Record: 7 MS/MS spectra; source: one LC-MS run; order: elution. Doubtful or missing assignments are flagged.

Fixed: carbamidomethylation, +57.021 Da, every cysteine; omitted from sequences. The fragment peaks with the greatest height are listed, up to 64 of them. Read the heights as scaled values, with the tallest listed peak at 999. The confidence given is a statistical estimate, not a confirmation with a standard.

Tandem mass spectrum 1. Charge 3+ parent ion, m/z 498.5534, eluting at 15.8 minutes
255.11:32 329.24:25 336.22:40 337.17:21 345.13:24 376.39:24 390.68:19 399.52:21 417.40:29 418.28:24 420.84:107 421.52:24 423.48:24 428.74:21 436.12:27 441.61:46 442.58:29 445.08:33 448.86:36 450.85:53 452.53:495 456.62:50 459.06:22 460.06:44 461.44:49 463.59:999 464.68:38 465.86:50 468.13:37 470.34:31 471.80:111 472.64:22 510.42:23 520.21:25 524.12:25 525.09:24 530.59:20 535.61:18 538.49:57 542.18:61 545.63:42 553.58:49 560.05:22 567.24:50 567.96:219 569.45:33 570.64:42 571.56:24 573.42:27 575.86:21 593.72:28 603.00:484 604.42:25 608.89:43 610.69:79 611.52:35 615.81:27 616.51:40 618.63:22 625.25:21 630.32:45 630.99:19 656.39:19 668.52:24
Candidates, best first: none found

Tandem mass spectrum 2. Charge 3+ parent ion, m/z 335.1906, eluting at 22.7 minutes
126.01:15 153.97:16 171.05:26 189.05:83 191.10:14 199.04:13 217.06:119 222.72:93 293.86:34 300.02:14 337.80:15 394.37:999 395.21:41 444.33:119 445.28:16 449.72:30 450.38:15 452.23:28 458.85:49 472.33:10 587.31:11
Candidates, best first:
1. SEITELRR [high]
Elemental formula: C41H74N14O15 | Backbone bonds with an ion: 3 of 7 | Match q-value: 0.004 | Protein match: Keratin, type I cytoskeletal 10 (KRT10, P13645) | Order not fixed by the main ion series: I3-E5, L6-R8
Peak annotations:
mz,ion
444.33,y(3)
222.72,y(3)^2
394.37,y(6)^2
458.85,y(7)^2
217.06,b(2)
449.72,y(7)-H2O^2
189.05,a(2)
445.28,y(3) M+1

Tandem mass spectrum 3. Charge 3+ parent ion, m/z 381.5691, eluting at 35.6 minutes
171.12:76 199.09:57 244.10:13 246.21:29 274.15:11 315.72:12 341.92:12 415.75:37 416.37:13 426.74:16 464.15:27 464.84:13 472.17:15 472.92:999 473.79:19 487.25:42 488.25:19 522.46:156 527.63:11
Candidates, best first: no peptide assigned

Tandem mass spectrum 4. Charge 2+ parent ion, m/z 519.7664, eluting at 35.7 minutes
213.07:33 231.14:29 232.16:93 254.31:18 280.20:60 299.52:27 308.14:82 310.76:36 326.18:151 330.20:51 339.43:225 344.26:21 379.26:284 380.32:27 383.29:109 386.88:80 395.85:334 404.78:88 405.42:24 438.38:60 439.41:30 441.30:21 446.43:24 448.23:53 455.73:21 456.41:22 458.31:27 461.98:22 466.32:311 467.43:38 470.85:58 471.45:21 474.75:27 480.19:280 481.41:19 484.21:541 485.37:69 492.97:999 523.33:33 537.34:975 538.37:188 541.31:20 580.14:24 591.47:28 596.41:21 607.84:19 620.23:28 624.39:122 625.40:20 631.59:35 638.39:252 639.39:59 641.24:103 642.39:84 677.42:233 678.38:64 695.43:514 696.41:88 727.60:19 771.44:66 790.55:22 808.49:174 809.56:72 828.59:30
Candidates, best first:
1. ETLGTGTFGR [very high]
Elemental formula: C44H71N13O16 | Backbone bonds with an ion: 7 of 9 | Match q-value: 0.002 | Protein match: cAMP-dependent protein kinase catalytic subunit (EPK2, Q9SXP9) | Order not fixed by the main ion series: E1-T2, G9-R10
Peak annotations:
mz,ion
232.16,y(2)
379.26,y(3)
480.19,y(4)
537.34,y(5)
638.39,y(6)
695.43,y(7)
808.49,y(8)
404.78,y(8)^2
231.14,b(2)
344.26,b(3)
677.42,y(7)-H2O
339.43,y(7)-H2O^2
790.55,y(8)-H2O
395.85,y(8)-H2O^2
213.07,b(2)-H2O
326.18,b(3)-H2O
383.29,b(4)-H2O
484.21,b(5)-H2O
541.31,b(6)-H2O
380.32,y(3) M+1
485.37,b(5)-H2O M+1
538.37,y(5) M+1
639.39,y(6) M+1
696.41,y(7) M+1
809.56,y(8) M+1

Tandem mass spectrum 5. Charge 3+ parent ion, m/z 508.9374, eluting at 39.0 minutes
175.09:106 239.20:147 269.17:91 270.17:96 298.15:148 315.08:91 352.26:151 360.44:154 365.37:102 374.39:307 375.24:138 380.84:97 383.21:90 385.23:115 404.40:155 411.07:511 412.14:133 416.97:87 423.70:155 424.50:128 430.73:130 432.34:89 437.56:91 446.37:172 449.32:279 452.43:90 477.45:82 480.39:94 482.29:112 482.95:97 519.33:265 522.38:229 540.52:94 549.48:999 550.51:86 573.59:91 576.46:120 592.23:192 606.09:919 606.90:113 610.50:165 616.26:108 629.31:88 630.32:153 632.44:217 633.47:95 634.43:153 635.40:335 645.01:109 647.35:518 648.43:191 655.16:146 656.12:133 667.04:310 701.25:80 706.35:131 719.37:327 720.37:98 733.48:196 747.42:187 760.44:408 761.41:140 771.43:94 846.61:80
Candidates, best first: none found

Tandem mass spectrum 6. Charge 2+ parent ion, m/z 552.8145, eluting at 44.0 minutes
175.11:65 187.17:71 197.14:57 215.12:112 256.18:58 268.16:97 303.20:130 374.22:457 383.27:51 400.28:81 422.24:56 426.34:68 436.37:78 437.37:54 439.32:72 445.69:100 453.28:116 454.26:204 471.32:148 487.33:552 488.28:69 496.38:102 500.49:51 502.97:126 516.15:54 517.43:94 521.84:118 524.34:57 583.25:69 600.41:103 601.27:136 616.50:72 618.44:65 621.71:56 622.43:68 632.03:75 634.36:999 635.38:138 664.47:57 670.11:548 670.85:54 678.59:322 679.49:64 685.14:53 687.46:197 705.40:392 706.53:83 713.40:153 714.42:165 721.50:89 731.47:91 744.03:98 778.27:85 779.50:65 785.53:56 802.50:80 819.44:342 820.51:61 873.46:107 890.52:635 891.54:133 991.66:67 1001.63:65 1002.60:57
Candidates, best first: no confident match

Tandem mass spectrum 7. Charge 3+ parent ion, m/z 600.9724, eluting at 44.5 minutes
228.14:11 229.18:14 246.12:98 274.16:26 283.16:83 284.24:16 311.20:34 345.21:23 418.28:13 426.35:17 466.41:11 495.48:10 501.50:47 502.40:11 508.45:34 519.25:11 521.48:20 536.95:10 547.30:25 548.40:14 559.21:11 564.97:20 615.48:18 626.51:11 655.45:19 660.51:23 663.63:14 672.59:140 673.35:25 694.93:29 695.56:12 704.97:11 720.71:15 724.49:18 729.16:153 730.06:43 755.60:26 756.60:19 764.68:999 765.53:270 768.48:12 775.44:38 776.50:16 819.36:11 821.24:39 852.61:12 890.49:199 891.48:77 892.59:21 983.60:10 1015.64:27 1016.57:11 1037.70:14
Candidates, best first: unassigned

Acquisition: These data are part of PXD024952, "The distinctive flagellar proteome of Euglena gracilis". organism=Euglena gracilis. Proteomic study of the flagella and pellicle of the photosynthetic protist Euglena gracilis. Isolated flagellar and pellicle fractions were each compared with whole cell lysate, three replicates each, to find proteins enriched in each fraction. Sample details: strain: Z1; medium: Hutner's medium; material: flagellar fraction. Proteolysis: trypsin. The mass spectrometer used was LTQ Orbitrap Velos, with CID as the fragmentation method. MS2 resolution: low (0.5 m/z tolerance).